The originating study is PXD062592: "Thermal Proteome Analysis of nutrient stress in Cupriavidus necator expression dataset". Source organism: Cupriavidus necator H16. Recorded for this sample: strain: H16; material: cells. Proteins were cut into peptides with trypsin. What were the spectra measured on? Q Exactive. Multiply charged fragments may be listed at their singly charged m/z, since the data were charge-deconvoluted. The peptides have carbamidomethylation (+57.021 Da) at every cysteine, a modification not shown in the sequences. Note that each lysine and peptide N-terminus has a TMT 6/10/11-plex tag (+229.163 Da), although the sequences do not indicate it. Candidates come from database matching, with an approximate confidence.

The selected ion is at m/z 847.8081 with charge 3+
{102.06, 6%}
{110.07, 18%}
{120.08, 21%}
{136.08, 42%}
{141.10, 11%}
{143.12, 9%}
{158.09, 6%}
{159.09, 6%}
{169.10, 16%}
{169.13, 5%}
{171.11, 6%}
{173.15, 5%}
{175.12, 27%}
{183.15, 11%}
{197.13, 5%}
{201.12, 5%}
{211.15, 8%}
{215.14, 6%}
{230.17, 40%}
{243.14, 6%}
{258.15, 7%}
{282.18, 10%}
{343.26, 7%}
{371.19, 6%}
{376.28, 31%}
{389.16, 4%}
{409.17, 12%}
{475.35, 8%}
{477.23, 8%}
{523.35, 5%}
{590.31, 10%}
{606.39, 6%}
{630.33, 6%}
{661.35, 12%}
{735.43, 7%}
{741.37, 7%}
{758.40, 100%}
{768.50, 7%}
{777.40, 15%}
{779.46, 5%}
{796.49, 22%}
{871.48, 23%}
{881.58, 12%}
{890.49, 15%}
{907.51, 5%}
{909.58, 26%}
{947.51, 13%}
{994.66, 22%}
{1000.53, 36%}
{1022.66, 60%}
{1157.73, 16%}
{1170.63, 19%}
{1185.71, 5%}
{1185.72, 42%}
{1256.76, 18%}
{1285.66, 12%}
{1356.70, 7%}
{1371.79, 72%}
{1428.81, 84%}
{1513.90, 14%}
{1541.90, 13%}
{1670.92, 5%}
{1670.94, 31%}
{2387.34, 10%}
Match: IRPAELLYADGIELPALACAR - high
Elemental formula: C111[13C]4H190N29[15N]O32S
Theoretical neutral mass: 2540.3988 Da
Mass error: +1.5 ppm
Intensity explained: 77%
Taxon: Cupriavidus necator
Neutral mass: 2540.402 Da
Order not fixed by the main ion series: R2-E5, A18-A20
Matched peaks:
imm E 102.06
imm Y 136.08
internal PA-CO 141.10
internal GI-CO 143.12
y1-NH3 158.09
internal PA 169.10
internal GI 171.11
y1 175.12
internal LP-CO 183.15
internal LP 211.15
internal EL-CO 215.14
whole tag 230.17
internal EL 243.14
internal LPA 282.18
b1 343.26
y7-NH3++ 371.19
y3-NH3 389.16
y4 477.23
y5 590.31
y6 661.35
y7-NH3 741.37
y7 758.40
a5 768.50
b5-NH3 779.46
b5 796.49
y8 871.48
a6 881.58
b6 909.58
a7 994.66
y9 1000.53
b7 1022.66
a8 1157.73
y11 1170.63
b8 1185.71
b9 1256.76
y12 1285.66
y13 1356.70
b10 1371.79
b11 1428.81
a12 1513.90
b12 1541.90
b13 1670.94